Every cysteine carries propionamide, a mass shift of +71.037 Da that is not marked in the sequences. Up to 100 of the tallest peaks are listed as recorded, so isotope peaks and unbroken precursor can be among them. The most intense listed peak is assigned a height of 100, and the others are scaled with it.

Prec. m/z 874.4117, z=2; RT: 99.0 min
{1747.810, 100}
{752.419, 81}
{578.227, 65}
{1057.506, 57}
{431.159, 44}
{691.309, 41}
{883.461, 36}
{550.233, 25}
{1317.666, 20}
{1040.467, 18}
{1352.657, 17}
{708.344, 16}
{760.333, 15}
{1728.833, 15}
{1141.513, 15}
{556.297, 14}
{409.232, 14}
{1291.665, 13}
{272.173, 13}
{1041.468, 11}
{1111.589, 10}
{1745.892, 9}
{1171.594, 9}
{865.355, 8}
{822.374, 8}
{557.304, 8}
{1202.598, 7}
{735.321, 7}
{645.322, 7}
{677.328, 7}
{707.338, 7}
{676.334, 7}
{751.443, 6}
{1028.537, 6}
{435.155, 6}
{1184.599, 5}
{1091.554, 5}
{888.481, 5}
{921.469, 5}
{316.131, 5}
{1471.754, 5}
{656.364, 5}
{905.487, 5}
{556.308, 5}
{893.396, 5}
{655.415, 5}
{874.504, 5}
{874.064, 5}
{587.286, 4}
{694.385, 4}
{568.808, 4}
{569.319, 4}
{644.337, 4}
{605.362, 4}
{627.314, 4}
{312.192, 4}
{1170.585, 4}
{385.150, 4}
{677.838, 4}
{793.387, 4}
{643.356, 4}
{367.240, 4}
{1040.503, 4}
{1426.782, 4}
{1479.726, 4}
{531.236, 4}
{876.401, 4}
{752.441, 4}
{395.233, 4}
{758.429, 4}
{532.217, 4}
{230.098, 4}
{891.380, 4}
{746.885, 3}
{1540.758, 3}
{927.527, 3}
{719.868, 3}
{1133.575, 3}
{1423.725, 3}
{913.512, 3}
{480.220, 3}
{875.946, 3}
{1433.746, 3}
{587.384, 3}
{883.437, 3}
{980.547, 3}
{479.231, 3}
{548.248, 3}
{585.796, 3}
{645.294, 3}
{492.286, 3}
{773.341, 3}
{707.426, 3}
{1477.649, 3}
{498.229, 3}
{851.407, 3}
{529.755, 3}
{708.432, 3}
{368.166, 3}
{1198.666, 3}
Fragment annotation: 272.173 y2+ | 409.232 y3+ | 556.297 y4+ | 752.419 y6+ | 883.461 y7+ | 1057.506 y8+ | 1170.585 y9+ | 585.796 y9++ | 1317.666 y10+ | 316.131 b3+ | 431.159 b4+ | 578.227 b5+ | 691.309 b6+ | 865.355 b7+ | 1040.467 y8-NH3+ | 708.344 y11-NH3++ | 550.233 a5+ | 1747.810 parent+ | 557.304 y4+ M+1 | 1041.468 y8-NH3+ M+1
Putative IDs:
- [Gln->pyro-Glu]-QGFDFLCMPVFHPR: near certain, 99%
PTMs: cyclisation to pyroglutamate on the N-terminus
Formula: C82H114N20O19S2
Calculated monoisotopic mass: 1746.8011 Da
Share of listed intensity explained: 59%
Bond coverage: 9 of 13
Protein match: Protein arginine N-methyltransferase 5 (PRMT5, O14744)
Residues: 36-49
Taxon: Homo sapiens

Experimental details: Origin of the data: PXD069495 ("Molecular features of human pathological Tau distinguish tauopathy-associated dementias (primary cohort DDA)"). Sample source (organism): Homo sapiens. Sample details: material: cerebral cortex; clinical group: Alzheimer disease; extract: sarkosyl-insoluble fraction. The digesting enzyme was trypsin. Analysis was carried out on timsTOF Pro.